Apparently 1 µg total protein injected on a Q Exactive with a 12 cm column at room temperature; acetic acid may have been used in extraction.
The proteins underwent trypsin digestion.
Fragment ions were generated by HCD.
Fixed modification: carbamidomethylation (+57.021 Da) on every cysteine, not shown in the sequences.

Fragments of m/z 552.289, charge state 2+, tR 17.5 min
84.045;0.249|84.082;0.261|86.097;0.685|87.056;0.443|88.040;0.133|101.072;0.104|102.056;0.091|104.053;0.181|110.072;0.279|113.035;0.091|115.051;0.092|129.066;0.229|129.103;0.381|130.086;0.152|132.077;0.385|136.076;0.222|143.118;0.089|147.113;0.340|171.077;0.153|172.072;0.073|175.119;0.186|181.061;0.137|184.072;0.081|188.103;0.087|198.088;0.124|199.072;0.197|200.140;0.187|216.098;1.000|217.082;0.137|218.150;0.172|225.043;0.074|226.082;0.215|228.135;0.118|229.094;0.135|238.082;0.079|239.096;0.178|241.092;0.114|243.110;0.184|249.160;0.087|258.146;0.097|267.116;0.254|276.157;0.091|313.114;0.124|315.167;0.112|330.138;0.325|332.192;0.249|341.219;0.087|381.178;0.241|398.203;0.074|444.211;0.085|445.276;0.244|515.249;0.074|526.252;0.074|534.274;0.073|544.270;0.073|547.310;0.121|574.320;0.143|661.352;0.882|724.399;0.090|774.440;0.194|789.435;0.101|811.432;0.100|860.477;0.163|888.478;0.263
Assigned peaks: 147.113 is y1 +K; 218.150 is y2 +A; 332.192 is y3 +N; 445.276 is y4 +L; 574.320 is y5 +E; 661.352 is y6 +S; 774.440 is y7 +I; 888.478 is y8 +N; 216.098 is b2 +TN; 330.138 is b3 +N; 129.103 is y1-H2O; 130.086 is y1-NH3; 200.140 is y2-H2O; 315.167 is y3-NH3; 198.088 is b2-H2O; 199.072 is b2-NH3; 313.114 is b3-NH3; 188.103 is a2; 217.082 is int. SE; 228.135 is int. NI; 229.094 is int. NN; 444.211 is int. NISE; 84.045 is imm. E-H2O; 84.082 is imm. K-NH3; 86.097 is imm. L/I; 87.056 is imm. N; 102.056 is imm. E
Candidate: TNNISELNAK
Probability: 0.99
Bonds covered: 8 of 9 | Precursor neutral mass: 1102.563 Da | Residues whose order the peaks leave open: T1-N2